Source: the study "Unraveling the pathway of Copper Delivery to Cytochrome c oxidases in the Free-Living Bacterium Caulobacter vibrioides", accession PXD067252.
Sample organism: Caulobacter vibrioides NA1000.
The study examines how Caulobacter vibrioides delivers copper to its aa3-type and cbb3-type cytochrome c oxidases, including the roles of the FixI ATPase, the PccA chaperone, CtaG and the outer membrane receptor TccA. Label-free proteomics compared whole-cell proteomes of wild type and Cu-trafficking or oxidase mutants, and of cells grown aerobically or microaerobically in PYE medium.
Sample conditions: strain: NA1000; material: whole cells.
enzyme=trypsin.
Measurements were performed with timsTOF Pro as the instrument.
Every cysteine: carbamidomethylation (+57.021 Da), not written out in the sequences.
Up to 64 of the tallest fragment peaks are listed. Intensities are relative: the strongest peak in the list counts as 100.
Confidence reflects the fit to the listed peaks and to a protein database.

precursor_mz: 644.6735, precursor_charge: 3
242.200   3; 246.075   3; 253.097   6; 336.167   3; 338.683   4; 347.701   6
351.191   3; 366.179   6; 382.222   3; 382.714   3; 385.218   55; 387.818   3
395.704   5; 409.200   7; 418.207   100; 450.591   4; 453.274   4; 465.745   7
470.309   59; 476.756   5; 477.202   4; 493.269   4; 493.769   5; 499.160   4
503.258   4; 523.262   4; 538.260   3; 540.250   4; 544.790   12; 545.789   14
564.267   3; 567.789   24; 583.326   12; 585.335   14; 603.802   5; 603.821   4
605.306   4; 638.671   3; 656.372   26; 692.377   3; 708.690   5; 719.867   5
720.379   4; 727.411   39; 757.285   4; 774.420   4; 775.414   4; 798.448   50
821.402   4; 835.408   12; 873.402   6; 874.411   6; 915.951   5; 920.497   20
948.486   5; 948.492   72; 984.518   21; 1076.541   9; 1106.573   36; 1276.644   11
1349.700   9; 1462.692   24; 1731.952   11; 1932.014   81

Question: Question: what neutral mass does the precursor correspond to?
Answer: M = (m/z − 1.00728) × 3 = 1930.999 Da.

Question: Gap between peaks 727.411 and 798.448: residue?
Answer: The match is alanine (A): gap 71.037, residue mass 71.037.

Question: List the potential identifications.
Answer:
  RIDPTHDLWAAADPVVR (99%)

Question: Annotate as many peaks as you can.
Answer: 418.207 is b7^2, 1932.014 is precursor, 948.492 is b8, 470.309 is y4, 385.218 is b3, 798.448 is y8, 727.411 is y7, 656.372 is y6, 567.789 is b9^2, 984.518 is y9, 920.497 is a8, 585.335 is y5, 835.408 is b7, 583.326 is b5, 1276.644 is b11, 1349.700 is y12, 465.745 is b8-18^2, 409.200 is b7-18^2, 366.179 is int(HDL), 821.402 is b15-17^2, 720.379 is b6, 242.200 is a2, 638.671 is precursor-18^3, 336.167 is int(PTH)

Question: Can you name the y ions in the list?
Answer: y4, y5, y6, y7, y8, y9 and y12.

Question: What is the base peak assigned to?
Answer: The annotation at m/z 418.207 is b7^2, which stands for the first 7 residues (RIDPTHD), charge 2+.

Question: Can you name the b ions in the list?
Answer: b3, b5, b6, b7, b8, b9 and b11.